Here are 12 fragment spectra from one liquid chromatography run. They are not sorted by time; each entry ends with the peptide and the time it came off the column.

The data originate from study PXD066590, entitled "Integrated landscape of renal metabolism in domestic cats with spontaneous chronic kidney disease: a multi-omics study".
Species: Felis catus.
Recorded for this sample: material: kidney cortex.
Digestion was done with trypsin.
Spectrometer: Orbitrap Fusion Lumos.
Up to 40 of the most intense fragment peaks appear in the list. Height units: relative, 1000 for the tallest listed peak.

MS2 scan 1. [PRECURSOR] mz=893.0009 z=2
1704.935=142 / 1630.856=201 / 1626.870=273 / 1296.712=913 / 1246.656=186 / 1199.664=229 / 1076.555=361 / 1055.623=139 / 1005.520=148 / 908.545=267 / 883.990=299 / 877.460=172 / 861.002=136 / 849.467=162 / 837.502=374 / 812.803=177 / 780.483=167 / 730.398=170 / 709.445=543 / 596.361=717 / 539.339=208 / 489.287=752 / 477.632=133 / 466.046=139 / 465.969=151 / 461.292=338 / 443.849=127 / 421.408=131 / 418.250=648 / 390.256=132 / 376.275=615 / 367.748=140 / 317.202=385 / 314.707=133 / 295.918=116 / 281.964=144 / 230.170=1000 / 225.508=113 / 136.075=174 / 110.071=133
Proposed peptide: [TMT6plex]-STAPSGFAGAIGYK[TMT6plex]
Certainty: 99%
Explained peaks: 136.075 -> immonium Y; 230.170 -> tag ion; 317.202 -> b1; 376.275 -> y1; 390.256 -> a2; 418.250 -> b2; 461.292 -> a3; 489.287 -> b3; 539.339 -> y2; 596.361 -> y3; 709.445 -> y4; 730.398 -> b6; 780.483 -> y5; 837.502 -> y6; 849.467 -> a7; 877.460 -> b7; 883.990 -> p-H2O++; 908.545 -> y7; 1005.520 -> b9; 1076.555 -> b10; 1199.664 -> y10; 1246.656 -> b12; 1296.712 -> y11
RT: 96.0 min

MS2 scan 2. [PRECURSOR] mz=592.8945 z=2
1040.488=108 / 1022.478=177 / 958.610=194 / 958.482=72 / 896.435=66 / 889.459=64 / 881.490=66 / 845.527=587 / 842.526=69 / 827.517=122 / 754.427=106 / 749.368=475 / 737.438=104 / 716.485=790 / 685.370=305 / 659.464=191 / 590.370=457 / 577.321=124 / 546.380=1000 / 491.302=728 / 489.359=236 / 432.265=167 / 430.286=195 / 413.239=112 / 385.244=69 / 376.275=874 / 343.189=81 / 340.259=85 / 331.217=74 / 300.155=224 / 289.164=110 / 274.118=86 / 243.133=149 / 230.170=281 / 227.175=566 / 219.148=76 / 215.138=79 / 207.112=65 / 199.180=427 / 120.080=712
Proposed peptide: LLIEGLGLK[TMT6plex]
Certainty: 99%
Explained peaks: 199.180 -> a2; 215.138 -> int(IE-CO); 227.175 -> b2; 230.170 -> tag ion; 243.133 -> int(IE); 300.155 -> int(IEG); 340.259 -> b3; 376.275 -> y1; 413.239 -> int(LIEG); 489.359 -> y2; 546.380 -> y3; 659.464 -> y4; 716.485 -> y5; 827.517 -> y6-H2O; 845.527 -> y6; 958.610 -> y7
RT: 125.3 min

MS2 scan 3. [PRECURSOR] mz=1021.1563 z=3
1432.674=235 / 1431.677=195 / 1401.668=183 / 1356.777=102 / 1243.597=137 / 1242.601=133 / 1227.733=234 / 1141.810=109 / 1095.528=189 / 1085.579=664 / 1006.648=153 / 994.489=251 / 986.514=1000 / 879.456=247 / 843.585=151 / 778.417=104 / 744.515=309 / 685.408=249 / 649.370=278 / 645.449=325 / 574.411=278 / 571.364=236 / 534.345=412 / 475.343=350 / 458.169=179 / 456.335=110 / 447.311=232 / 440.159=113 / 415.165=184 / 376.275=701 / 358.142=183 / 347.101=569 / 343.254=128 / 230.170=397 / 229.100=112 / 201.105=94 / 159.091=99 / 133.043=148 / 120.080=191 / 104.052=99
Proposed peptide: [TMT6plex]-LLN[Deamidated]NWDVC[Carbamidomethyl]ADMVGTFTDTEDSAK[TMT6plex]
Certainty: 95%
Explained peaks: 104.052 -> immonium M; 120.080 -> immonium F; 133.043 -> immonium C(cam); 159.091 -> immonium W; 230.170 -> tag ion; 343.254 -> b1; 347.101 -> int(C[Carbamidomethyl]AD); 376.275 -> y1; 447.311 -> y2; 456.335 -> b2; 534.345 -> y3; 571.364 -> b3; 649.370 -> y4; 685.408 -> b4; 778.417 -> y5; 879.456 -> y6; 986.514 -> b6; 994.489 -> y7; 1085.579 -> b7; 1095.528 -> y8; 1242.601 -> y9; 1243.597 -> y9 M+1; 1431.677 -> b10; 1432.674 -> b10 M+1
RT: 156.6 min

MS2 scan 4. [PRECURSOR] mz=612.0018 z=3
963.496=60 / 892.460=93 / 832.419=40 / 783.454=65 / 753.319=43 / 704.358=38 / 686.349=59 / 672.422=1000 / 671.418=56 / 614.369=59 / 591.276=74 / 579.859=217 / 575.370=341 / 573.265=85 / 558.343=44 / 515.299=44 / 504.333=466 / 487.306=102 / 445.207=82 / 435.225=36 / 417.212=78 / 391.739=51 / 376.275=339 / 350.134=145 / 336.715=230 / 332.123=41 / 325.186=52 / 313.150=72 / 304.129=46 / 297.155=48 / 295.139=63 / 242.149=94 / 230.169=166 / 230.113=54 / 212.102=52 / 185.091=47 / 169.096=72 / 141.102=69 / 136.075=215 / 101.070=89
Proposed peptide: EGYLQIGATTQPAQK[TMT6plex]
Certainty: 99%
Explained peaks: 101.070 -> immonium Q; 136.075 -> immonium Y; 141.102 -> int(PA-CO); 169.096 -> int(PA); 212.102 -> int(TQ-H2O); 230.113 -> int(TQ); 230.169 -> tag ion; 242.149 -> int(LQ); 297.155 -> int(QPA); 332.123 -> b3-H2O; 336.715 -> y4++; 350.134 -> b3; 376.275 -> y1; 445.207 -> b4-H2O; 487.306 -> y2-NH3; 504.333 -> y2; 558.343 -> y3-NH3; 573.265 -> b5-H2O; 575.370 -> y3; 591.276 -> b5; 672.422 -> y4; 686.349 -> b6-H2O; 704.358 -> b6; 783.454 -> y5-NH3; 832.419 -> b8
RT: 66.1 min

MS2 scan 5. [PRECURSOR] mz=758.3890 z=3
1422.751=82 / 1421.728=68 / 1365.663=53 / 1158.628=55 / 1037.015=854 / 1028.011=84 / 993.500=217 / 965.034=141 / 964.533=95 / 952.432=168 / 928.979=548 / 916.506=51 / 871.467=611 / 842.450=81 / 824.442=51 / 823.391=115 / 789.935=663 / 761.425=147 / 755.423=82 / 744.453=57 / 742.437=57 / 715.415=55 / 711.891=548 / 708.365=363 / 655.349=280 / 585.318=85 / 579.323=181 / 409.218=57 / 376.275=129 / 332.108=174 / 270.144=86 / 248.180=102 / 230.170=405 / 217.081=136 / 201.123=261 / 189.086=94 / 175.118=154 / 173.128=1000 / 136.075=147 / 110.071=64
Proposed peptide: SLSEDYGVLK[TMT6plex]EDEGIAYR
Certainty: 99%
Explained peaks: 136.075 -> immonium Y; 173.128 -> a2; 175.118 -> y1; 189.086 -> int(SE-CO); 201.123 -> b2; 217.081 -> int(SE); 230.170 -> tag ion; 270.144 -> b3-H2O; 332.108 -> int(SED); 409.218 -> y3; 579.323 -> y5; 655.349 -> y9++; 708.365 -> y6; 711.891 -> y10++; 715.415 -> int(LK[TMT6plex]ED); 761.425 -> y11++; 789.935 -> y12++; 823.391 -> y7; 871.467 -> y13++; 928.979 -> y14++; 952.432 -> y8; 993.500 -> y15++; 1028.011 -> y16-H2O++; 1037.015 -> y16++
RT: 103.8 min

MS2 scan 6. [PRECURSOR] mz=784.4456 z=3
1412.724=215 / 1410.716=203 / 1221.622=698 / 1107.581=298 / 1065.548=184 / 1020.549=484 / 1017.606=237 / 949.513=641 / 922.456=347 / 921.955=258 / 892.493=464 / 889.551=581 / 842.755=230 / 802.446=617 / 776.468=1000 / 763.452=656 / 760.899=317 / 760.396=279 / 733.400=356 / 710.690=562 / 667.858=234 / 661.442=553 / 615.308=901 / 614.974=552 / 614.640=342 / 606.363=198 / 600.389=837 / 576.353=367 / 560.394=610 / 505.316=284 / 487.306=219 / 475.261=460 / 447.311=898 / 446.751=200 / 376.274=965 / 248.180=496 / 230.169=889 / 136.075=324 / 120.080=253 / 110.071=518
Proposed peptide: [TMT6plex]-VGTIYEGASNIQLN[Deamidated]TIAK[TMT6plex]
Certainty: 99%
Explained peaks: 136.075 -> immonium Y; 230.169 -> tag ion; 376.274 -> y1; 447.311 -> y2; 487.306 -> b3; 560.394 -> y3; 600.389 -> b4; 661.442 -> y4; 763.452 -> b5; 776.468 -> y5; 889.551 -> y6; 892.493 -> b6; 949.513 -> b7; 1017.606 -> y7; 1020.549 -> b8; 1107.581 -> b9; 1221.622 -> b10
RT: 131.5 min

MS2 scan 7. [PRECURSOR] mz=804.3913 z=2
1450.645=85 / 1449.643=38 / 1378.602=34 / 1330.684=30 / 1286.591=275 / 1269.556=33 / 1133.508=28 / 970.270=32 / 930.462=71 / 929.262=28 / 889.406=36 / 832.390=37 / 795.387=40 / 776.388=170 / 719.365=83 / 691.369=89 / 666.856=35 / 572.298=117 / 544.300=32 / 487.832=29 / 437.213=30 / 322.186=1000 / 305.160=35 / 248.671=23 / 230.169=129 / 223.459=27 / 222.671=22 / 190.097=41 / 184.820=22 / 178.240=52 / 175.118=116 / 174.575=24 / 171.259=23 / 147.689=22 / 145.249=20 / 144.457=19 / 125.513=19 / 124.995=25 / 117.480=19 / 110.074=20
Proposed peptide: [TMT6plex]-GGGGNFGPGPGSN[Deamidated]FR
Certainty: 99%
Explained peaks: 175.118 -> y1; 230.169 -> tag ion; 305.160 -> y2-NH3; 322.186 -> y2; 437.213 -> y3; 544.300 -> a5; 572.298 -> b5; 691.369 -> a6; 719.365 -> b6; 776.388 -> b7; 795.387 -> p-H2O++; 832.390 -> y8; 889.406 -> y9; 930.462 -> b9; 1133.508 -> y11-NH3; 1269.556 -> b13-NH3; 1286.591 -> b13
RT: 53.7 min

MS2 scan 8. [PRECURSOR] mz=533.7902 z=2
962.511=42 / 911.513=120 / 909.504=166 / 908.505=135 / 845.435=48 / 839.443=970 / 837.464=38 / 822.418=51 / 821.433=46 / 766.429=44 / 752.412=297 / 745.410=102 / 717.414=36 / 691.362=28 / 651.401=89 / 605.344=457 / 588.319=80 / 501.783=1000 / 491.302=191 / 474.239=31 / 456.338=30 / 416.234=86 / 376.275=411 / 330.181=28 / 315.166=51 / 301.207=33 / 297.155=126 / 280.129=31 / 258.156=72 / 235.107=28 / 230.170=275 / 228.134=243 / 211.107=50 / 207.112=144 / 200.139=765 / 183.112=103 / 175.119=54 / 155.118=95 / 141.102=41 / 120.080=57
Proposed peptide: NISFNDK[TMT6plex]
Certainty: 99%
Explained peaks: 120.080 -> immonium F; 200.139 -> a2; 207.112 -> int(SF-CO); 211.107 -> b2-NH3; 228.134 -> b2; 230.170 -> tag ion; 235.107 -> int(SF); 297.155 -> b3-H2O; 315.166 -> b3; 376.275 -> y1; 491.302 -> y2; 588.319 -> y3-NH3; 605.344 -> y3; 752.412 -> y4; 821.433 -> y5-H2O; 822.418 -> y5-NH3; 839.443 -> y5
RT: 33.2 min

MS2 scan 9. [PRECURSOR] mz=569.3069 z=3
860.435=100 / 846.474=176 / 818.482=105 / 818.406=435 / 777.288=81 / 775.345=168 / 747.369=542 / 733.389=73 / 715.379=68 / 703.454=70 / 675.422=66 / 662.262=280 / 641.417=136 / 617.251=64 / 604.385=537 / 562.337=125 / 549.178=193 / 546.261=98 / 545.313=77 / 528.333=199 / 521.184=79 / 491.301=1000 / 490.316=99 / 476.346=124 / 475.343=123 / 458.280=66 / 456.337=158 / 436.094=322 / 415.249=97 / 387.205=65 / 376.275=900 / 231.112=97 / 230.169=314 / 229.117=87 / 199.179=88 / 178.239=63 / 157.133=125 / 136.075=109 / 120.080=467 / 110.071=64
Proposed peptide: LIC[Carbamidomethyl]C[Carbamidomethyl]DILDVLDK[TMT6plex]
Certainty: 99%
Explained peaks: 199.179 -> a2; 230.169 -> tag ion; 376.275 -> y1; 387.205 -> b3; 436.094 -> int(C[Carbamidomethyl]C[Carbamidomethyl]D); 491.301 -> y2; 549.178 -> int(IC[Carbamidomethyl]C[Carbamidomethyl]D); 604.385 -> y3; 662.262 -> b5; 703.454 -> y4; 775.345 -> b6; 818.482 -> y5
RT: 149.0 min

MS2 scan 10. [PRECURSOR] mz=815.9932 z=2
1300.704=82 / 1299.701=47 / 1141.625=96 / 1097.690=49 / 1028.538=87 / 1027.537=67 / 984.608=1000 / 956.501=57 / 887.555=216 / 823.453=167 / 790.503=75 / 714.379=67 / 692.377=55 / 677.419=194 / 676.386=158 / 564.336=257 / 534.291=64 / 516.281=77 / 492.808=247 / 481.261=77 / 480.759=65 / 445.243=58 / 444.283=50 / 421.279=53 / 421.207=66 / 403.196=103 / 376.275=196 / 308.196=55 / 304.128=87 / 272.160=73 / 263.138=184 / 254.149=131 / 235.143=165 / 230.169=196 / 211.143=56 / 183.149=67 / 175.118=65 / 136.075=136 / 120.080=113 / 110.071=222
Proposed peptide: YVISAIPPILGMK[TMT6plex]
Certainty: 99%
Explained peaks: 136.075 -> immonium Y; 183.149 -> int(IP-CO); 211.143 -> int(IP); 230.169 -> tag ion; 235.143 -> a2; 254.149 -> int(ISA-H2O); 263.138 -> b2; 272.160 -> int(ISA); 308.196 -> int(IPP); 376.275 -> y1; 421.279 -> int(IPPI); 444.283 -> y6++; 445.243 -> b4-H2O; 492.808 -> y7++; 516.281 -> b5-H2O; 534.291 -> b5; 564.336 -> y3; 677.419 -> y4; 790.503 -> y5; 887.555 -> y6; 984.608 -> y7; 1097.690 -> y8
RT: 147.6 min

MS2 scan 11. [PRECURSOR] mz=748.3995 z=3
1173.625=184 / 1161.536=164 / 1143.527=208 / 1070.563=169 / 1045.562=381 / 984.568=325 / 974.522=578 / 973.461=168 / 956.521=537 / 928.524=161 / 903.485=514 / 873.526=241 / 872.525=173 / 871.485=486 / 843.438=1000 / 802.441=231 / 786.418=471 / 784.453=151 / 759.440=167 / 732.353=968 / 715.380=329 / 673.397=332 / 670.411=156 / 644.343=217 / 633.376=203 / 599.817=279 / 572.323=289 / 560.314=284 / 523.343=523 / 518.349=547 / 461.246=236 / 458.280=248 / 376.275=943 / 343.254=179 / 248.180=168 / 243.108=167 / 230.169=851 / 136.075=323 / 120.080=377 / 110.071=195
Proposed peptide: [TMT6plex]-LN[Deamidated]DAAAGLNQAATELVQASR
Certainty: 95%
Explained peaks: 230.169 -> tag ion; 243.108 -> int(NQ); 343.254 -> b1; 458.280 -> b2; 461.246 -> y4; 560.314 -> y5; 644.343 -> b4; 673.397 -> y6; 715.380 -> b5; 786.418 -> b6; 802.441 -> y7; 843.438 -> b7; 903.485 -> y8; 928.524 -> a8; 956.521 -> b8; 974.522 -> y9; 1045.562 -> y10; 1070.563 -> b9; 1173.625 -> y11
RT: 147.1 min

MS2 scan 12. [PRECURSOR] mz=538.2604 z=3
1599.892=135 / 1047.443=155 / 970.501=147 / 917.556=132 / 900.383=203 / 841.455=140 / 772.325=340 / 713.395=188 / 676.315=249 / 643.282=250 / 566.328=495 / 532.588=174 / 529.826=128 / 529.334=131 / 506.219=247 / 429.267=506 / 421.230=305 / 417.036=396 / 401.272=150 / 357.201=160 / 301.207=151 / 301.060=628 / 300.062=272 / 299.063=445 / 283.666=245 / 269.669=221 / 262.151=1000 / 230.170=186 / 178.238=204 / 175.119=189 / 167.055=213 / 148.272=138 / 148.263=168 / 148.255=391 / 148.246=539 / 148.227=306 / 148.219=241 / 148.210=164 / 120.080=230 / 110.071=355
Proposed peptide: [TMT6plex]-AQHFQEHEN[Deamidated]SR
Certainty: 99%
Explained peaks: 110.071 -> immonium H; 120.080 -> immonium F; 175.119 -> y1; 230.170 -> tag ion; 262.151 -> y2; 283.666 -> b3++; 301.207 -> b1; 357.201 -> b4++; 401.272 -> a2; 421.230 -> b5++; 429.267 -> b2; 506.219 -> y4; 532.588 -> p-NH3+++; 566.328 -> b3; 643.282 -> y5; 676.315 -> b9++; 713.395 -> b4; 772.325 -> y6; 841.455 -> b5; 900.383 -> y7; 970.501 -> b6; 1047.443 -> y8
RT: 16.7 min